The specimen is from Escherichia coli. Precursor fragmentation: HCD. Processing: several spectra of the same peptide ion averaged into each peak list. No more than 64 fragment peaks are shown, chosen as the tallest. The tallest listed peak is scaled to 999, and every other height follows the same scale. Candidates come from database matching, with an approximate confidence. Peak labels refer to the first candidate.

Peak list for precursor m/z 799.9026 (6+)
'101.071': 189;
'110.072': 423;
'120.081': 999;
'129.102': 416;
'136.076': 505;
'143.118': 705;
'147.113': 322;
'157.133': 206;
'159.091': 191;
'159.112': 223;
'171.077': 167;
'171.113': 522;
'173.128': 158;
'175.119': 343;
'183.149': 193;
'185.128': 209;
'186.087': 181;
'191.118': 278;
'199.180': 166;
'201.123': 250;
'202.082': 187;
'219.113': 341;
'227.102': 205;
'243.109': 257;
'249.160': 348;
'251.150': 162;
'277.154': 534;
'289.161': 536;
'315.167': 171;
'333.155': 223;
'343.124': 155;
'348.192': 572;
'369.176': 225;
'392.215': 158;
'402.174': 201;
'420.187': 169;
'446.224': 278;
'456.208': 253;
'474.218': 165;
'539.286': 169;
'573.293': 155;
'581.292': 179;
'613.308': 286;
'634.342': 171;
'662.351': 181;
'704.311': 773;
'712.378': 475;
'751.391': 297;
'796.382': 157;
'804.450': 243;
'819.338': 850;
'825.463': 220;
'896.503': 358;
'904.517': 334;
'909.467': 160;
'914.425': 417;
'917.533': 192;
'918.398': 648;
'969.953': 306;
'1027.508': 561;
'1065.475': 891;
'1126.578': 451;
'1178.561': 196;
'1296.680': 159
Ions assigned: y1 +K = 147.113, y5 = 581.292, y8 +PLI = 904.517, b2 +AV = 171.113, y1-H2O = 129.102, b4-H2O = 369.176, a2 = 143.118, imm(Q) = 101.071, imm(H) = 110.072, imm(Y) = 136.076
Best candidate: AVESVGGQLLITADHGN(deam)AEQMRDPATGQAHTAHTN(deam)LPVPLIYVGDK
ID confidence: low
Alternatives: none close